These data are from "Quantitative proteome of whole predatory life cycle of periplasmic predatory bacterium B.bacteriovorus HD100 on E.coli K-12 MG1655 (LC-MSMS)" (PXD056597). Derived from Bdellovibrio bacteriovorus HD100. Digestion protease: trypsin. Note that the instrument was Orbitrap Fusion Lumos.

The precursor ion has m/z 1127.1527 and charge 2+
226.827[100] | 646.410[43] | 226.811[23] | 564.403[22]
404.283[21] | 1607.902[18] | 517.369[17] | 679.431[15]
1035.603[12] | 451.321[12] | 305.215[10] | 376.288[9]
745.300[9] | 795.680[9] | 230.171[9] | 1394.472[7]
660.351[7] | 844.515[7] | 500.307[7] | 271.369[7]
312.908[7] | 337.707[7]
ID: (tmtpro)-VLEPTFGGINLEDIK(tmtpro) (firm)
Modified residues: a TMTpro tag on the N-terminus and a TMTpro tag on K15
Calculated mass: 2252.2913 Da
Mass error: -0.2 ppm
Intensity explained: 49%
Bonds covered: 8 of 14
Order taken from the database: P4-T5, F6-I9, N10-E12
Annotated peaks:
646.410: b3
564.403: y2
404.283: b1
1607.902: y12
517.369: b2
679.431: y3
1035.603: y6
451.321: y1
305.215: whole tag
376.288: a1
844.515: b5